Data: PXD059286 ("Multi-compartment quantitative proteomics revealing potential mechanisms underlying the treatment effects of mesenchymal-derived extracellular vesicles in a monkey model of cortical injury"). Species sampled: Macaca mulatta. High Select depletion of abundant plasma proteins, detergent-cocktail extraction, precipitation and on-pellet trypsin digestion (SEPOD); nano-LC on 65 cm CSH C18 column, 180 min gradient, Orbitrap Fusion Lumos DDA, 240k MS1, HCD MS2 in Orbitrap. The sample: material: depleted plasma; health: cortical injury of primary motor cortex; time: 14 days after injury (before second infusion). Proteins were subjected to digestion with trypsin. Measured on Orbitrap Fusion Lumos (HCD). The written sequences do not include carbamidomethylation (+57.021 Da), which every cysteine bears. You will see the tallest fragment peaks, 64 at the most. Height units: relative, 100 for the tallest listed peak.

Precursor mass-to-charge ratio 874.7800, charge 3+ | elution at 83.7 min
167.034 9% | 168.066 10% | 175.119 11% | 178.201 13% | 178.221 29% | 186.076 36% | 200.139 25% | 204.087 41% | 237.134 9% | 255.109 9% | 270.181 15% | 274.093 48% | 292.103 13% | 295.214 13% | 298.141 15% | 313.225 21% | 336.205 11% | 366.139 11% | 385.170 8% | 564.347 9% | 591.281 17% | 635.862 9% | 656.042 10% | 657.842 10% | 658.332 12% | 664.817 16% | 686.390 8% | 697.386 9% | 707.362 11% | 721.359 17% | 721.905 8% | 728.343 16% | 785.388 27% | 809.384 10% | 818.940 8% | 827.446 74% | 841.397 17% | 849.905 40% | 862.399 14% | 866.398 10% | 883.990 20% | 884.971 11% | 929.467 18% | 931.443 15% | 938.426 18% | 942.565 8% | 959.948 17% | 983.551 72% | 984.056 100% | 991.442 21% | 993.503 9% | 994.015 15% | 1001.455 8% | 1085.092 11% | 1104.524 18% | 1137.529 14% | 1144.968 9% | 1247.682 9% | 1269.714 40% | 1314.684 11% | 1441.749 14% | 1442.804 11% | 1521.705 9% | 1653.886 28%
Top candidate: unknown
Neutral mass: 2621.318 Da